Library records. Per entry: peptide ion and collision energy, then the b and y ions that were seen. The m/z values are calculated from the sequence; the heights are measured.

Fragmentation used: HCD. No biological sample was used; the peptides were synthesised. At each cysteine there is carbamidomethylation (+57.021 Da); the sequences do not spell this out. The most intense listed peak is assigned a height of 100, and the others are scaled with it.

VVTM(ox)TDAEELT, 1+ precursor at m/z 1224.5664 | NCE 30
199.144 [21] [b2]
300.192 [31] [b3]
447.227 [59] [b4]
548.275 [57] [b5]
663.302 [100] [b6]
734.339 [80] [b7]
863.382 [74] [b8]
992.424 [68] [b9]

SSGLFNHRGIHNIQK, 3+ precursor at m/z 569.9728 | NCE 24
147.113 [24] [y1]
175.071 [20] [b2]
232.093 [11] [b3]
275.171 [6] [y2]
345.177 [6] [b4]
450.228 [5] [b8++]
483.286 [7] [y8++]
492.245 [3] [b5]
502.298 [5] [y4]
535.281 [10] [b10++]
551.815 [8] [y9++]
603.810 [7] [b11++]
608.837 [27] [y10++]
639.357 [5] [y5]
660.831 [18] [b12++]
682.371 [84] [y11++]
717.373 [29] [b13++]
738.913 [11] [y12++]
767.423 [100] [y13++]
781.403 [36] [b14++]
810.940 [16] [y14++]

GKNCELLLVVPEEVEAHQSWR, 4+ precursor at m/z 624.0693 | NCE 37
175.119 [27] [y1]
186.124 [9] [b2]
300.167 [6] [b3]
357.178 [8] [y5++]
361.198 [9] [y2]
448.230 [19] [y3]
456.549 [26] [y11+++]
457.217 [18] [y7++]
464.750 [6] [b8++]
506.752 [5] [y8++]
571.273 [16] [y9++]
576.289 [38] [y4]
589.240 [13] [b5]
635.794 [15] [y10++]
684.321 [100] [y11++]
702.324 [18] [b6]
713.348 [41] [y5]
733.855 [8] [y12++]
784.385 [53] [y6]
815.408 [42] [b7]
913.427 [66] [y7]
928.492 [40] [b8]
1012.496 [26] [y8]
1027.560 [16] [b9]
1141.538 [29] [y9]
1270.581 [15] [y10]
1367.634 [13] [y11]
1905.023 [5] [y16]

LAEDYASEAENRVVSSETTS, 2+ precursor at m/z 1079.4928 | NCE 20
185.128 [7] [b2]
207.098 [8] [y2]
308.145 [24] [y3]
314.171 [6] [b3]
429.198 [12] [b4]
437.188 [19] [y4]
524.220 [27] [y5]
592.261 [13] [b5]
611.252 [93] [y6]
663.298 [25] [b6]
675.302 [4] [b12++]
710.320 [26] [y7]
724.836 [6] [b13++]
750.330 [8] [b7]
774.370 [13] [b14++]
809.389 [12] [y8]
817.886 [6] [b15++]
865.397 [2] [y16++]
879.373 [13] [b8]
922.911 [2] [y17++]
925.924 [28] [b17++]
950.410 [12] [b9]
965.490 [8] [y9]
976.448 [41] [b18++]
987.432 [6] [y18++]
1022.951 [2] [y19++]
1026.971 [22] [b19++]
1193.496 [2] [b11]
1208.575 [18] [y11]
1279.612 [25] [y12]
1349.597 [12] [b12]
1408.655 [10] [y13]
1448.665 [28] [b13]
1495.687 [26] [y14]
1547.734 [100] [b14]
1566.724 [13] [y15]
1634.766 [20] [b15]
1721.798 [12] [b16]
1729.787 [4] [y16]
1844.814 [2] [y17]
1850.840 [10] [b17]
1951.888 [1] [b18]

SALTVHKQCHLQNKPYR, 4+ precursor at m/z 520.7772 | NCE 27
159.076 [17] [b2]
175.119 [2] [y1]
218.121 [2] [y3++]
272.160 [3] [b3]
339.190 [2] [y5++]
405.873 [2] [y9+++]
435.235 [12] [y3]
491.258 [3] [y11+++]
528.291 [2] [y8++]
536.944 [15] [y12+++]
563.330 [2] [y4]
569.967 [12] [y13+++]
603.649 [47] [y14+++]
608.306 [3] [y9++]
635.997 [7] [b16+++]
641.344 [100] [y15+++]
665.023 [20] [y16+++]
672.336 [2] [y10++]
736.383 [9] [y11++]
759.386 [7] [b13++]
804.912 [5] [y12++]
805.432 [6] [y6]
854.447 [2] [y13++]

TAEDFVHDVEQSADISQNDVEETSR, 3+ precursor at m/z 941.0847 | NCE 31
173.092 [5] [b2]
175.119 [13] [y1]
262.151 [14] [y2]
363.199 [18] [y3]
492.241 [16] [y4]
572.251 [7] [b10++]
621.284 [33] [y5]
636.281 [9] [b11++]
679.797 [12] [b12++]
720.352 [33] [y6]
772.829 [13] [b14++]
800.357 [7] [b7]
835.379 [29] [y7]
915.384 [18] [b8]
949.422 [61] [y8]
1014.453 [24] [b9]
1077.481 [28] [y9]
1143.495 [29] [b10]
1164.513 [100] [y10]
1165.506 [35] [b21++]
1271.554 [12] [b11]
1277.597 [10] [y11]
1392.624 [26] [y12]
1544.650 [29] [b14]

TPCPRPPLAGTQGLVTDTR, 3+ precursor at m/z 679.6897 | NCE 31
175.119 [5] [y1]
199.108 [13] [b2]
276.167 [100] [y2]
296.158 [1] [y5++]
355.176 [4] [b6++]
359.138 [7] [b3]
381.211 [1] [y7++]
391.194 [7] [y3]
403.703 [3] [b7++]
445.241 [9] [y8++]
460.245 [8] [b8++]
492.241 [36] [y4]
495.763 [10] [b9++]
495.764 [10] [y9++]
524.274 [11] [b10++]
524.275 [11] [y10++]
559.794 [1] [y11++]
574.798 [13] [b11++]
591.310 [50] [y5]
612.292 [9] [b5]
638.827 [9] [b12++]
667.338 [16] [b13++]
704.394 [19] [y6]
713.388 [7] [y14++]
723.880 [7] [b14++]
761.415 [89] [y7]
773.414 [2] [b15++]
791.439 [4] [y15++]
839.965 [65] [y16++]
881.451 [5] [b17++]
889.474 [31] [y8]
919.482 [10] [b8]
919.981 [32] [y17++]
968.507 [5] [y18++]
990.519 [20] [b9]
990.521 [20] [y9]
1047.540 [26] [b10]
1047.543 [26] [y10]
1118.580 [7] [y11]
1148.588 [10] [b11]
1333.668 [3] [b13]

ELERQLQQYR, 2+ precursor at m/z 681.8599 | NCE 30
175.119 [43] [y1]
243.134 [15] [b2]
338.182 [19] [y2]
466.241 [22] [y3]
496.275 [84] [y7++]
513.272 [8] [b8++]
528.278 [20] [b4]
560.797 [8] [y8++]
594.299 [31] [y4]
594.804 [4] [b9++]
617.339 [100] [y9++]
656.336 [13] [b5]
707.383 [27] [y5]
769.420 [18] [b6]
835.442 [37] [y6]
897.479 [31] [b7]
1025.537 [31] [b8]
1188.601 [34] [b9]